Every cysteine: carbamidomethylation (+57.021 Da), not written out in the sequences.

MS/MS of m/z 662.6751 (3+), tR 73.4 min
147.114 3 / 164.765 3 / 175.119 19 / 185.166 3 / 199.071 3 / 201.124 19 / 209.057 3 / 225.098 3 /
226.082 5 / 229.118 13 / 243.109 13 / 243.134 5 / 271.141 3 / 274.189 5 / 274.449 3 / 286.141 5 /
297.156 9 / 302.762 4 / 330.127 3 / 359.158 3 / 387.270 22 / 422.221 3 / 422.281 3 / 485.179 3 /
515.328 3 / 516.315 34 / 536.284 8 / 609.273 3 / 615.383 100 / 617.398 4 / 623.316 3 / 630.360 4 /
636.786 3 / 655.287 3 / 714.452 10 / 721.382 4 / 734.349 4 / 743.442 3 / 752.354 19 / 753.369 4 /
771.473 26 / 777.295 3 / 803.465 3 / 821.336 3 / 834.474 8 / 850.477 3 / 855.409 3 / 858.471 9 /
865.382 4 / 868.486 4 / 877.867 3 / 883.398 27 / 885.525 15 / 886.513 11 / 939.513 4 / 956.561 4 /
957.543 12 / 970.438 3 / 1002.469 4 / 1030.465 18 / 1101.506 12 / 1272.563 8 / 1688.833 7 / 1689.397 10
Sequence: DLGIHSEMFANGVVELVR
Match probability: 99%
Also possible: none in contention
Modified residues: none
Molecular formula: C87H140N24O27S
Calculated mass: 1985.0040 Da
Intensity explained: 73%
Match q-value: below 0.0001
Protein: GM14349p (anon-WO0153538.36, Q9VAC1)
Species: Drosophila melanogaster
Neutral mass: 1985.003 Da
Stretches of unproven order: D1-L2, I4-H5
Peak assignments: 175.119 [y1 +R], 274.189 [y2 +V], 387.270 [y3 +L], 516.315 [y4 +E], 615.383 [y5 +V], 714.452 [y6 +V], 771.473 [y7 +G], 885.525 [y8 +N], 956.561 [y9 +A], 229.118 [b2 +DL], 286.141 [b3 +G], 536.284 [b5 +IH], 623.316 [b6 +S], 752.354 [b7 +E], 883.398 [b8 +M], 1030.465 [b9 +F], 1101.506 [b10 +A], 1272.563 [b12 +NG], 636.786 [b12++], 868.486 [y8-NH3], 734.349 [b7-H2O], 865.382 [b8-H2O], 201.124 [a2], 855.409 [a8], 1002.469 [a9], 225.098 [int(HS)], 243.109 [int(ANG)], 243.134 [int(EL)], 271.141 [int(NGV)], 485.179 [int(HSEM)]

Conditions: In terms of species, the sample is from Drosophila melanogaster. The digestion used trypsin. Mass spectrometer Q Exactive HF, fragmentation HCD.